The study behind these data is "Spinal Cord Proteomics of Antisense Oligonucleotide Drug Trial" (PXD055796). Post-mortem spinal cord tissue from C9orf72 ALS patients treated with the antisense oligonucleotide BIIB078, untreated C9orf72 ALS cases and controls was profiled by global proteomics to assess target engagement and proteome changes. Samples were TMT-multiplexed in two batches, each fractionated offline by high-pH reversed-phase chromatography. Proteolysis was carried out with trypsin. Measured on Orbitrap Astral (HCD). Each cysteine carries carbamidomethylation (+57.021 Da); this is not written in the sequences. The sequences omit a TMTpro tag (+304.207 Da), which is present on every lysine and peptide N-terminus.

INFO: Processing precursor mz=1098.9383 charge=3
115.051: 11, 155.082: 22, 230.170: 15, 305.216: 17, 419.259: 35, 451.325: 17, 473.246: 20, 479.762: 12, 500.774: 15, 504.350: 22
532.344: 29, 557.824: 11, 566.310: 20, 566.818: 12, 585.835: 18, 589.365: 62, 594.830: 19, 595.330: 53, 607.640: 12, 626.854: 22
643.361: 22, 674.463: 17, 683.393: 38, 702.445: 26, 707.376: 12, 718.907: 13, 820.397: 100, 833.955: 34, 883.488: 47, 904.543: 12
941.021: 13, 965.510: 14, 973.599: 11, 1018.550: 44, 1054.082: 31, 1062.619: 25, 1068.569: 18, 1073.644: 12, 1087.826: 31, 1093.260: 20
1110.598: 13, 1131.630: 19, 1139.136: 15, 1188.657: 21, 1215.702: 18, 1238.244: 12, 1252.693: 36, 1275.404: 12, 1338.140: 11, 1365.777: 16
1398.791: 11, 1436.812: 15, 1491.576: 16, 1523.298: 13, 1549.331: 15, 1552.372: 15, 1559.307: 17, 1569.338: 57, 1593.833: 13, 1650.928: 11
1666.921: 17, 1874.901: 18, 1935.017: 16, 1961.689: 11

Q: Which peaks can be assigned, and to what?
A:
473.246: y5
820.397: y8 +PYS
1252.693: y9 +K
626.854: y9 2+
1365.777: y10 +L
683.393: y10 2+
1436.812: y11 +A
718.907: y11 2+
1666.921: y13 +TE
833.955: y13 2+
883.488: y14 2+ +V
1054.082: y17 2+ +PLM
1139.136: y19 2+ +LG
419.259: b1 +N
532.344: b2 +I
589.365: b3 +G
702.445: b4 +I
1018.550: b8
1131.630: b9 +L
1188.657: b10 +G
1398.791: b12 +PL
504.350: a2
1093.260: parent-NH3 3+
115.051: int(GG)
155.082: int(GP)
305.216: tag ion

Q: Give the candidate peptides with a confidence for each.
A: NIGIGGSDLGPLMVTEALKPYSSGGPR (very strong)

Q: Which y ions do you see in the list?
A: y5, y8, y9, y10, y11, y13, y14, y17 and y19.